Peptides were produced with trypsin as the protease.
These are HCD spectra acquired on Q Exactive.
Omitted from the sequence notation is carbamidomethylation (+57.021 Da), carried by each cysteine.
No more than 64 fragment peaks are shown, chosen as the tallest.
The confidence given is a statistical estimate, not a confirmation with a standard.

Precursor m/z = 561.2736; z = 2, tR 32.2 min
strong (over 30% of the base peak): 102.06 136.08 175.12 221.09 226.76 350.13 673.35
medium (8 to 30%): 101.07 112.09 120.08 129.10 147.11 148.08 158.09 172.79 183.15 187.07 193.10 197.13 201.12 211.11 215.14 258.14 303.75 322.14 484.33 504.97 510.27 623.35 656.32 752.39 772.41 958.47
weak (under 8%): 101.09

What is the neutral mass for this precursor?
1120.533 Da, where the mass equals 2 times (m/z − 1.00728).

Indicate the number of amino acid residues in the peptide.
Length: 9 residues.

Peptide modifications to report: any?
None.

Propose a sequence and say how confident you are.
YGEVPLQCR
Confidence: 0.99
Other candidates: nothing close

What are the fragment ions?
101.07: imm(Q); 102.06: imm(E); 112.09: imm(R-NH3); 136.08: imm(Y); 158.09: y1-NH3; 175.12: y1; 187.07: internal GE; 193.10: a2; 197.13: internal VP; 221.09: b2; 322.14: a3; 350.13: b3; 656.32: y5-NH3; 673.35: y5; 772.41: y6; 958.47: y8

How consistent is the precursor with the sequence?
By calculation the m/z is 561.2740, which means an error of -0.8 ppm.

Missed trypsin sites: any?
Zero.

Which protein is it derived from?
IP12480p (CG9259, Q4V4W6), residues 283 to 291 (other genes whose proteins hold it: 1).

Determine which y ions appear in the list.
y1, y5, y6 and y8.